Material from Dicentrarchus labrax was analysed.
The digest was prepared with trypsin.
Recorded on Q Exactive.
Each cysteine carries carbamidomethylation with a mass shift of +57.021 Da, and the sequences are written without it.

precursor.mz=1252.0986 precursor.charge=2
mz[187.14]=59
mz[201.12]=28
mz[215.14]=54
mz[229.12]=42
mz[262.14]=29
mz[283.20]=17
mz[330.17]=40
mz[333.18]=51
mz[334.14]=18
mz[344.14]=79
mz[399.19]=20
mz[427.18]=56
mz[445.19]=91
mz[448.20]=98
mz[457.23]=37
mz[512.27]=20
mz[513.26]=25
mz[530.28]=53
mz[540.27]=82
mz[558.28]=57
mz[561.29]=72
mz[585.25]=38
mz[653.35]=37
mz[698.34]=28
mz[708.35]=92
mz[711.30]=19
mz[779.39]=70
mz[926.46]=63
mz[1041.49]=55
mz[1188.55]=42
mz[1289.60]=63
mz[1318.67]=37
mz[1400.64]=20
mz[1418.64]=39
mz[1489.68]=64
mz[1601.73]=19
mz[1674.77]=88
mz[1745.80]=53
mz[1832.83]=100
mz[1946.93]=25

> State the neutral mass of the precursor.
Neutral mass = 2 × (m/z − 1.00728) = 2502.183 Da.

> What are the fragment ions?
262.14 = y2, 333.18 = y3, 448.20 = y4, 561.29 = y5, 708.35 = y6, 779.39 = y7, 926.46 = y8, 1041.49 = y9, 1188.55 = y10, 1289.60 = y11, 1418.64 = y12, 1489.68 = y13, 1674.77 = y15, 1745.80 = y16, 1832.83 = y17, 215.14 = b2, 330.17 = b3, 445.19 = b4, 558.28 = b5, 1400.64 = y12-H2O, 427.18 = b4-H2O, 540.27 = b5-H2O, 653.35 = b6-H2O, 187.14 = a2, 530.28 = a5, 201.12 = int LS, 229.12 = int LD, 334.14 = int DFA, 344.14 = int LDD, 457.23 = int LDDL

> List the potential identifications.
  TLDDLLSAGQAETFDFAFIDADK: 99%

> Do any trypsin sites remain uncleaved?
None were missed.

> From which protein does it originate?
Catechol-O-methyltransferase domain containing 1 (A0A8P4KNX4), residues 160 to 182; number of other genes with the same peptide: 3.

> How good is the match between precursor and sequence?
The calculated value is m/z 1252.0974, and the resulting error is +1.0 ppm.